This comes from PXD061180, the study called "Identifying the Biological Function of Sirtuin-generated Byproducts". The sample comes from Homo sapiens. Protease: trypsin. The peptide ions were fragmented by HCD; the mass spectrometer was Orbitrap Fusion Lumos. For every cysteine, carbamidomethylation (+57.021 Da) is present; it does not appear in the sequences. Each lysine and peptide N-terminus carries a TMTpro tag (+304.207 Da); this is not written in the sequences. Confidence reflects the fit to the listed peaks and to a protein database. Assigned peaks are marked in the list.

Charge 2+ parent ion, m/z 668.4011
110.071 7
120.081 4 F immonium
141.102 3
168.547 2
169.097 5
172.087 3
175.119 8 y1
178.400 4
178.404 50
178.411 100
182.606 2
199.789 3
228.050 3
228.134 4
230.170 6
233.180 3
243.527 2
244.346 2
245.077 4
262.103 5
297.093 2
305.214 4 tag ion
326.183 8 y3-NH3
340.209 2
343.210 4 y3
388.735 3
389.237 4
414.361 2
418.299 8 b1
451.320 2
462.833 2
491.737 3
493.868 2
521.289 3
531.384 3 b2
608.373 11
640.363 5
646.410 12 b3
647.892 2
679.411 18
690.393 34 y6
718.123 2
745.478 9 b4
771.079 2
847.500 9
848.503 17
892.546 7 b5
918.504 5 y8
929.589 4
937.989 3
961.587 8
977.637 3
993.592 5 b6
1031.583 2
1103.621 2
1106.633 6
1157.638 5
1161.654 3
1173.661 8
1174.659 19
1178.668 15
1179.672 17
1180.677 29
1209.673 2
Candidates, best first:
1) LLDVFTPAR (99%)
Mods: only the fixed ones | Elemental formula: C56[13C]7H103N13[15N]2O16 | Theoretical neutral mass: 1334.7883 Da | Intensity explained: 21% | Backbone bonds with an ion: 7 of 8 | Protein: Mitogen-activated protein kinase 14 (MAPK14, Q16539) | Residues: 86-94 | Measured neutral mass: 1334.788 Da